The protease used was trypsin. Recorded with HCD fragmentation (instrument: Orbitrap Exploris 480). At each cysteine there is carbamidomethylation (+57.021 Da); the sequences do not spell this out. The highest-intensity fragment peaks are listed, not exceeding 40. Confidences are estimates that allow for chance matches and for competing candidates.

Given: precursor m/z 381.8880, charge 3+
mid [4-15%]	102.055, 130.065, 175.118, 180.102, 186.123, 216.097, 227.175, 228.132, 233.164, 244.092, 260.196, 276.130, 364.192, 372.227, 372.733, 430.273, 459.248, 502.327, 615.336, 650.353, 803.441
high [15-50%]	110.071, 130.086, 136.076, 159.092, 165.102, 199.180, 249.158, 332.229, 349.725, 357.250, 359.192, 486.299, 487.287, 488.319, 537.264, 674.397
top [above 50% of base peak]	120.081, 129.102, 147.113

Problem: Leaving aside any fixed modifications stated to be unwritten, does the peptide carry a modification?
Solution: None to report.

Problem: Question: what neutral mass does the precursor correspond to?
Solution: The m/z less the proton mass (1.00728), all multiplied by 3, is 1142.642 Da.

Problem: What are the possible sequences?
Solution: {"LLNEWGVGKK": "almost certain, 99%"}

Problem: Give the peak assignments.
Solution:
102.055  imm(E)
129.102  y1-H2O
130.086  y1-NH3
147.113  y1
159.092  imm(W)
199.180  a2
227.175  b2
332.229  y3
459.248  y8 2+
488.319  y5
674.397  y6
803.441  y7

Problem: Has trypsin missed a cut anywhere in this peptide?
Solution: 1: after K9.